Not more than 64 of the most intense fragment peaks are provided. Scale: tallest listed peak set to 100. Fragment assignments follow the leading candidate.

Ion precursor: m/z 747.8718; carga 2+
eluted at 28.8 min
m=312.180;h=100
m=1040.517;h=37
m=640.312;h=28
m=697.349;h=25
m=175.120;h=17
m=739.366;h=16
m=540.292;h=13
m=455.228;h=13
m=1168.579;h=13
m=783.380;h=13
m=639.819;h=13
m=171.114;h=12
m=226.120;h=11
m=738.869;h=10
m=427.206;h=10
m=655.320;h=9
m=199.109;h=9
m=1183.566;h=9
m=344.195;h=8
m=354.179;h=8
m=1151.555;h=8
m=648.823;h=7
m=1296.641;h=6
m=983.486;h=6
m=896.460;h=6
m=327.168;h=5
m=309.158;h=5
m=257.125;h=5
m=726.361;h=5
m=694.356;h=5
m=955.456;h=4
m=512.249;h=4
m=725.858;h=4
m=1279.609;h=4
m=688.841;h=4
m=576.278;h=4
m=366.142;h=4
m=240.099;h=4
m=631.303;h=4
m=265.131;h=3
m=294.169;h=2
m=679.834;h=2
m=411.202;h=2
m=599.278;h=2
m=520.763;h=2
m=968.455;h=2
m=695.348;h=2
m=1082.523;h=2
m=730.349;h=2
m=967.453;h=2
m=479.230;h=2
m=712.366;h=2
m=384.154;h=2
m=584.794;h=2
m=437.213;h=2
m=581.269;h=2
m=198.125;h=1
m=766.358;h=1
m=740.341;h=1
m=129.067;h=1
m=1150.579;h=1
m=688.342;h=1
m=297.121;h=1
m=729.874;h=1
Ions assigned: 175.12 = y1 +R | 312.18 = y2 +H | 427.21 = y3 +N(+0.98) | 540.29 = y4 +I | 655.32 = y5 +D | 783.38 = y6 +Q | 896.46 = y7 +I | 1040.52 = y9 +GS | 520.76 = y9++ | 1168.58 = y10 +Q | 584.79 = y10++ | 1296.64 = y11 +Q | 648.82 = y11++ | 697.35 = y12++ +P | 199.11 = b2 +TP | 327.17 = b3 +Q | 455.23 = b4 +Q | 512.25 = b5 +G | 599.28 = b6 +S | 712.37 = b7 +I | 955.46 = b9 +QD | 1183.57 = b11 +IN(+0.98) | 294.17 = y2-H2O | 766.36 = y6-NH3 | 1151.56 = y10-NH3 | 576.28 = y10-NH3++ | 1279.61 = y11-NH3 | 639.82 = y11-H2O++ | 640.31 = y11-NH3++ | 688.34 = y12-H2O++ | 688.84 = y12-NH3++ | 309.16 = b3-H2O | 437.21 = b4-H2O | 581.27 = b6-H2O | 694.36 = b7-H2O | 171.11 = a2 | 738.87 = parent-H2O++ | 739.37 = parent-NH3++ | 198.13 = internal PQ-CO | 226.12 = internal PQ | 257.13 = internal QQ | 354.18 = internal PQQ | 411.20 = internal PQQG
Peptide: TPQQGSIQDIN(+0.98)HR
Conf.: high
Molecular formula: C61H99N21O23
Precursor error: +4.5 ppm
Matched intensity: 88%
Bonds covered: 12 of 12
Order not fixed by the main ion series: none

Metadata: This sample is of Homo sapiens origin. The peptide ions were fragmented by HCD.